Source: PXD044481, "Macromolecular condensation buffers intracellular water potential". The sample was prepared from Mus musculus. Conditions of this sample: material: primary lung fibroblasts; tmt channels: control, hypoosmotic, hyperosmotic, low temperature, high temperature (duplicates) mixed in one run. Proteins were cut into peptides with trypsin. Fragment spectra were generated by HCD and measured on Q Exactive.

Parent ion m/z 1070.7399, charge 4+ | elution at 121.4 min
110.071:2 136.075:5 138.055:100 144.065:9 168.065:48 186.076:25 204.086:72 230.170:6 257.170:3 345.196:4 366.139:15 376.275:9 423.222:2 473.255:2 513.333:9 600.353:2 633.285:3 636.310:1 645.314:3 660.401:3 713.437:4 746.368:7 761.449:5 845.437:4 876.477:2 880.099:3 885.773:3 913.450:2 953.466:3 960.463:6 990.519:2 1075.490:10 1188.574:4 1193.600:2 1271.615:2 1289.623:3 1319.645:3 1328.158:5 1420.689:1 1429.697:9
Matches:
#1 [TMT6plex]-DQC[Carbamidomethyl]IVDDITYNVNDTFHK[TMT6plex] with an N-glycan of about 1623 Da, composition not settled, taking the precursor as the M+2 isotope peak | 0.90
Precursor neutral mass: 4278.930 Da
Marked peaks: 376.275 y_1 +K[TMT6plex], 513.333 y_2 +H, 257.170 y_2^2, 660.401 y_3 +F, 761.449 y_4 +T, 876.477 y_5 +D, 990.519 y_6 +N, 345.196 b_1 +[TMT6plex]-D, 473.255 b_2 +Q, 633.285 b_3 +C[Carbamidomethyl], 746.368 b_4 +I, 845.437 b_5 +V, 960.463 b_6 +D, 1075.490 b_7 +D, 1188.574 b_8 +I, 1289.623 b_9 +T, 1271.615 b_9-H2O, 138.055 HexNAc fragment oxonium, 144.065 HexNAc fragment oxonium, 168.065 HexNAc-2H2O oxonium, 186.076 HexNAc-H2O oxonium, 204.086 HexNAc oxonium, 366.139 HexHexNAc oxonium, 885.773 Y0^3, 953.466 Y1^3, 1328.158 Y0^2, 1429.697 Y1^2, 110.071 Imm-H, 136.075 Imm-Y, 230.170 tag ion